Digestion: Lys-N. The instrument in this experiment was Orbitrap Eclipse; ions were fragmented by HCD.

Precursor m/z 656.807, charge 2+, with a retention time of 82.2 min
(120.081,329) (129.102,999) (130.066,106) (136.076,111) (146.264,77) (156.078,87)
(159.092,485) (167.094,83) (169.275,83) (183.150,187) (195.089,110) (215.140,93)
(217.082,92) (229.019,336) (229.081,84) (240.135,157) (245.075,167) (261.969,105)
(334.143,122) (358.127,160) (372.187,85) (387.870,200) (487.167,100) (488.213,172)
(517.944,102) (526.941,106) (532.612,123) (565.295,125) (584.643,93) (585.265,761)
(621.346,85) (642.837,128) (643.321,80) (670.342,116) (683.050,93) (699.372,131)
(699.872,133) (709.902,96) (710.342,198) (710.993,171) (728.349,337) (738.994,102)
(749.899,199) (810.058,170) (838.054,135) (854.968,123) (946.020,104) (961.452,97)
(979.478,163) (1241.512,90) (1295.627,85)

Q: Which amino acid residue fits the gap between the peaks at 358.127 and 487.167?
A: Gap of 129.040 observed, consistent with residue mass 129.043 for glutamate (E).

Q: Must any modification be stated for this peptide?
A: Yes. Mods: acetylation on the N-terminus.

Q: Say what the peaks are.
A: y2 (334.14); y4 (488.21); y5 (585.27); b2 (229.08); b3 (358.13); b4 (487.17); b6 (728.35); b9 (979.48); b6-H2O (710.34); b9-H2O (961.45); immonium W (159.09)

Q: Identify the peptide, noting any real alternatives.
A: [+42.0106]-ADEEKLPPGWE
Conf.: 99%
Next best: none

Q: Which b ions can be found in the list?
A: b2, b3, b4, b6 and b9.

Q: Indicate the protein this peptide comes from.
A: Putative PIN1-like protein (PIN1P1, O15428), residues 2 to 12; the same sequence is also encoded elsewhere (other genes: 1).

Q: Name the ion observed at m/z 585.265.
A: m/z 585.265 is due to y5, that is, the last 5 residues (PPGWE), charge 1+.

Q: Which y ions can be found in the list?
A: y2, y4 and y5.